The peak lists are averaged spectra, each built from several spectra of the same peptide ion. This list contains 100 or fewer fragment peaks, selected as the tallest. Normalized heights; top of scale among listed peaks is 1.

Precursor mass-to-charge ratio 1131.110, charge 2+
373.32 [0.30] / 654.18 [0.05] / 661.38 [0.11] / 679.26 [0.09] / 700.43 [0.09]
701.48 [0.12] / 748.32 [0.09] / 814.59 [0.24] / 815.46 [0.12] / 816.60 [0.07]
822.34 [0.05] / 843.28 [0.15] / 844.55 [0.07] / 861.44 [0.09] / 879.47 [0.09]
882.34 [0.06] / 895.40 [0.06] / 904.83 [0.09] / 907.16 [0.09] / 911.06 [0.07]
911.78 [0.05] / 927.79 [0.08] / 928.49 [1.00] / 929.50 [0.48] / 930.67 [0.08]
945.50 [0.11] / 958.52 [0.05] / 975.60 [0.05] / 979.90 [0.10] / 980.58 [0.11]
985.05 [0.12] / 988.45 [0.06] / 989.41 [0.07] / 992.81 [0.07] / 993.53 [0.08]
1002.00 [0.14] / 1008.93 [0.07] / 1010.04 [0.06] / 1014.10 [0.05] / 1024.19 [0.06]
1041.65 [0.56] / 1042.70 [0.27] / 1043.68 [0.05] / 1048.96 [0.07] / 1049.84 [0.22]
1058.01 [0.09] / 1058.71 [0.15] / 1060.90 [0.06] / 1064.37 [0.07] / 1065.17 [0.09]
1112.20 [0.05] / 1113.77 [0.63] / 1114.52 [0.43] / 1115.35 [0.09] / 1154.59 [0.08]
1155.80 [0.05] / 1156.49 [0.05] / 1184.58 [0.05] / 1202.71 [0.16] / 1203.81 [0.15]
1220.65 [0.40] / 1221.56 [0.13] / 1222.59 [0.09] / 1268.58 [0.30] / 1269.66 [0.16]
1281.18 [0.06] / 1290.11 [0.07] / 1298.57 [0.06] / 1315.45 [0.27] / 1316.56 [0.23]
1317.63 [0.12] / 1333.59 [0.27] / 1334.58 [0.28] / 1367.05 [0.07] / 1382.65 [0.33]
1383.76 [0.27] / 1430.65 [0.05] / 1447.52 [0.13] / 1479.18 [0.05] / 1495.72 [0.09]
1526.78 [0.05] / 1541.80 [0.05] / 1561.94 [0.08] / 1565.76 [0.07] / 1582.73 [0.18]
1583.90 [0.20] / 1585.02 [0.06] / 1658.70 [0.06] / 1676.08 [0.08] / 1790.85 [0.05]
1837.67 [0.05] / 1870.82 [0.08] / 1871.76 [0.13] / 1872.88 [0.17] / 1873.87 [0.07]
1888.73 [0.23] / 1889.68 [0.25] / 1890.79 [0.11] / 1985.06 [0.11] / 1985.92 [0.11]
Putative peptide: ATIYTESINNIINNNNVLLK (prob. 0.99)
Formula: C99H165N27O33; Calculated mass: 2260.2063 Da; Share of listed intensity explained: 57%; Bond coverage: 12 of 19; Order not fixed by the main ion series: A1-I3, T5-E6, N15-V17, L18-K20
Explained peaks: 373.32 -> y_3+, 661.38 -> b_6-H2O+, 679.26 -> b_6+, 700.43 -> y_6+, 748.32 -> b_7-H2O+, 814.59 -> y_7+, 815.46 -> y_7+ isotope, 861.44 -> b_8-H2O+, 879.47 -> b_8+, 907.16 -> y_16++, 928.49 -> y_8+, 929.50 -> y_8+ isotope, 975.60 -> b_9-H2O+, 988.45 -> y_17++, 993.53 -> b_9+, 1041.65 -> y_9+, 1042.70 -> y_9+ isotope, 1154.59 -> y_10+, 1220.65 -> b_11+, 1221.56 -> b_11+ isotope, 1268.58 -> y_11+, 1269.66 -> y_11+ isotope, 1333.59 -> b_12+, 1334.58 -> b_12+ isotope, 1382.65 -> y_12+, 1383.76 -> y_12+ isotope, 1430.65 -> b_13-NH3+, 1447.52 -> b_13+, 1495.72 -> y_13+, 1561.94 -> b_14+, 1565.76 -> y_14-NH3+, 1582.73 -> y_14+, 1583.90 -> y_14+ isotope, 1658.70 -> b_15-NH3+, 1870.82 -> b_17-H2O+, 1871.76 -> b_17-NH3+, 1872.88 -> b_17-NH3+ isotope, 1888.73 -> b_17+, 1889.68 -> b_17+ isotope, 1985.06 -> b_18-NH3+, 1985.92 -> b_18-NH3+ isotope

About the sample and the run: organism=Plasmodium falciparum. Fragmentation | CID. The fragment scans are low resolution (about ±0.5 m/z).